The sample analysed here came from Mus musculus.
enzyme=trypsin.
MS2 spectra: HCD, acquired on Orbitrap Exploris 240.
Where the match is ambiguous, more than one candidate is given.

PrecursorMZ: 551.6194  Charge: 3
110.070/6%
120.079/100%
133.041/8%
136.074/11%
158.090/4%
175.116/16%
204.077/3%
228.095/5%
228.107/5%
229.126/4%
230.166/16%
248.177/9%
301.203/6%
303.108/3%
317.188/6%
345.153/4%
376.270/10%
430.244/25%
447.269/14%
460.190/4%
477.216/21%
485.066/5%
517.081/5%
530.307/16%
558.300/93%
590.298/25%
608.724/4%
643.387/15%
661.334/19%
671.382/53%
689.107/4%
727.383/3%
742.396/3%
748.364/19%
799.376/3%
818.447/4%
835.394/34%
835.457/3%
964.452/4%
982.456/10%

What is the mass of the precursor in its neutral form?
First m/z − 1.00728, then × 3: 1651.836 Da.

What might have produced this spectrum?
[TMT6plex]-AEQLFSSALC[Carbamidomethyl]AAR
Assignment confidence: 0.99

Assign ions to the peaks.
F immonium = 120.08, b3 = 558.30, b4 = 671.38, y8 = 835.39, b2 = 430.24, y5 = 590.30, y4 = 477.22, y7 = 748.36, y6 = 661.33, tag ion = 230.17, y1 = 175.12, a3 = 530.31, a4 = 643.39, y9 = 982.46, C(cam) immonium = 133.04, y3 = 317.19, b1 = 301.20, y1-NH3 = 158.09, int. ALC[Carbamidomethyl] = 345.15, b5 = 818.45, y2-NH3 = 229.13, y9-H2O = 964.45, y4-NH3 = 460.19, int. C[Carbamidomethyl]AA = 303.11